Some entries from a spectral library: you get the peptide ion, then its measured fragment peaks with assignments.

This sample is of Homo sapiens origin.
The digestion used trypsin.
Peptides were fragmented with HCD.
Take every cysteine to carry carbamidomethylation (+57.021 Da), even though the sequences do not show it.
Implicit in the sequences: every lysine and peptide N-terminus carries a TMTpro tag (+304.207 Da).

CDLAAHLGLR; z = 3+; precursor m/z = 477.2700
110.071 96 imm H
115.086 5
116.016 4
120.081 6
136.076 4
143.118 4
158.092 7 y1-17
175.119 29 y1
192.076 4
209.103 12 int. AH
223.155 10 int. HL-28
251.150 11 int. HL
271.176 5 y2-17
280.140 7 int. AAH
298.187 26 y5^2
305.215 9 whole tag
322.188 5 int. AHL
328.199 4 y3-17
333.705 5 y6^2
345.224 35 y3
374.237 6
392.248 8
418.300 9
441.281 7 y4-17
451.321 6
458.308 57 y4
465.246 14 b1
578.340 4 y5-17
580.272 100 b2
595.366 34 y5
665.360 6 a3
666.403 41 y6
693.355 37 b3
736.397 5 a4
737.440 30 y7
764.393 35 b4
835.431 25 b5
850.524 7 y8
965.551 13 y9
1125.583 4
Conf.: almost certain

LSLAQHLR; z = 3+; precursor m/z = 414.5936
110.071 38 imm H
158.092 5 y1-17
173.128 7
175.119 46 y1
213.134 16 y3^2
221.103 6
223.155 6 int. HL-28
248.114 5
249.098 16
251.150 10 int. HL
252.677 4
268.159 8
268.649 8 y4-17^2
271.176 5 y2-17
288.203 28 y2
295.164 6
305.215 15 whole tag
312.682 4 y5^2
337.162 8 int. AQH
390.304 12 a1
408.235 11 y3-17
418.299 50 b1
425.261 46 y3
477.337 9 a2
487.321 33 b2-18
505.331 100 b2
519.264 4
535.308 7 y4-18
536.292 21 y4-17
553.319 39 y4
589.319 5
590.420 11 a3
600.405 11 b3-18
607.330 14 y5-17
618.415 37 b3
624.356 55 y5
689.452 15 b4
737.439 9 y6
817.511 4 b5
824.471 19 y7
Conf.: almost certain

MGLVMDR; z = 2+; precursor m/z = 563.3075
110.071 14
112.087 11 imm R-17
116.070 7
120.081 13
158.092 10 y1-17
175.119 100 y1
210.025 17
212.040 6
230.170 14
233.180 6
273.119 13 y2-17
305.215 18 whole tag
376.288 8
404.160 9 y3-17
404.283 25
418.298 12
422.248 11
451.320 40
493.277 14 b2
547.340 24
551.350 17
566.346 14
578.365 8 a3
582.360 14
606.360 35 b3
634.388 12
646.408 12
652.399 12
690.356 11 y6
705.428 26 b4
760.452 14
947.444 10
951.474 11
952.456 9
963.471 17
964.469 49
965.469 58
968.478 41
969.480 43
970.484 51
Conf.: almost certain

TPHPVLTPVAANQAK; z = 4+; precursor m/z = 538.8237
110.071 33 imm H
120.081 10
136.075 90
169.133 24 int. PV-28
197.128 28 int. PV
221.640 12
230.171 10
278.182 25
299.139 15
305.216 16 whole tag
320.691 36 b3^2
345.717 19
359.714 21
360.191 13
369.217 13 b4^2
388.288 11
393.250 10
404.754 46
406.263 17 b1
414.279 10
418.299 10
418.752 57 b5^2
441.272 10
442.274 93
451.321 98 y1
475.293 45 b6^2
503.803 10
516.812 100 b7-18^2
517.367 10
522.358 60 y2
525.817 62 b7^2
554.346 12
555.357 53
574.343 15 b8^2
609.879 11
623.878 39 b9^2
633.391 11 y3-17
640.374 54 b3
659.395 24 b10^2
718.420 24
Conf.: almost certain

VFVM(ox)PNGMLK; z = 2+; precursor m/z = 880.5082
110.071 15
120.081 7 imm F
175.119 7
230.171 26
233.181 11
269.124 6 int. PNG
305.215 35 whole tag
376.289 48 a1
388.288 9
404.284 100 b1
451.320 63 y1
497.282 13
523.357 23 a2
551.351 77 b2
564.404 32 y2
622.425 42 a3
650.420 78 b3
695.445 10 y3
733.457 43 b4-64
752.466 28 y4
797.455 28 b4
848.508 39 prec-64^2
866.507 9 y5
944.553 7 b6-64
945.550 8 b6-64+i
946.537 11 y6-17
961.545 14
963.561 93 y6
1001.566 7
1046.598 39 y7-64
1132.610 11 b8-64
1145.665 10 y8-64
1245.693 7 b9-64
1292.735 18 y9-64
1533.882 7
1534.875 15
1535.874 21
1538.882 15
1539.887 17
1540.890 20
Conf.: almost certain

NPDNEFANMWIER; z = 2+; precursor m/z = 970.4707
120.081 15 imm F
159.091 19 imm W
175.119 59 y1
227.748 9
230.171 17
233.180 8
304.160 10 y2
305.215 19 whole tag
327.130 8 int. PDN
391.263 30 a1
417.246 12 y3
419.258 100 b1
437.715 11
456.173 14 int. PDNE
511.250 8
603.323 17 y4
631.338 20 b3
734.364 13 y5
848.410 11 y6
874.422 20 b5
919.455 14
961.953 9 prec-17^2
1021.491 9 b6
1066.511 31 y8
1195.549 11 y9
1206.571 8 b8
1292.572 14 y10-17
1309.596 98 y10
1337.610 8 b9
1407.601 10 y11-17
1424.623 10 y11
1521.675 74 y12
1761.771 17
1765.788 8
1767.774 9
1777.794 13
1778.788 55
1779.788 72
1782.795 27
1783.801 35
Conf.: almost certain